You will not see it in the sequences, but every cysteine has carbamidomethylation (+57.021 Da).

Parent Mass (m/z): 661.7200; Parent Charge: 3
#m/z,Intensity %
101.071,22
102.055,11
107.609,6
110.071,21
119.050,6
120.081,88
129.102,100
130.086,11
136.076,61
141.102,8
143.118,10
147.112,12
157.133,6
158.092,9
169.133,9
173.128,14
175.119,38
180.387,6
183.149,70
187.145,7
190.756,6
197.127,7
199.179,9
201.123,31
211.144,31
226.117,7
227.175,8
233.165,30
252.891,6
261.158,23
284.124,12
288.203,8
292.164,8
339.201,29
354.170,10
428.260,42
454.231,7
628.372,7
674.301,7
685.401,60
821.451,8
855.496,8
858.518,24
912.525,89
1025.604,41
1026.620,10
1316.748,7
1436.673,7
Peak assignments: 175.119 y1 +R, 428.260 y4 +PVG, 628.372 y6 +TV, 685.401 y7 +G, 855.496 y9 +GI, 912.525 y10 +G, 1025.604 y11 +I, 1316.748 y13 +YK, 211.144 b2 +LP, 158.092 y1-17, 821.451 y16-17^2+, 183.149 a2, 169.133 VP-28 internal, 173.128 TV-28 internal, 197.127 VP internal, 201.123 TV internal, 292.164 YK internal, 339.201 PLQ internal, 454.231 PLQD internal, 101.071 Q immonium, 136.076 Y immonium
Putative peptide: LPLQDVYKIGGIGTVPVGR picked at isotope +1
Match confidence: probable
Modifications: none; Formula: C91H152N24O25; Precursor neutral mass: 1982.138 Da (M+1 peak); Residues the ladder does not order: L1-P2, L3-V6, Y7-K8, G11-I12, T14-V15, P16-G18

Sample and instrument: The sample was taken from Homo sapiens. Experimental condition: material: primary fibroblasts; treatment: untreated control; extract: nuclear protein fraction; method: LC-MS/MS Q Exactive, data-dependent, label-free. Enzymatic digestion was performed using trypsin. How were the ions fragmented? By HCD.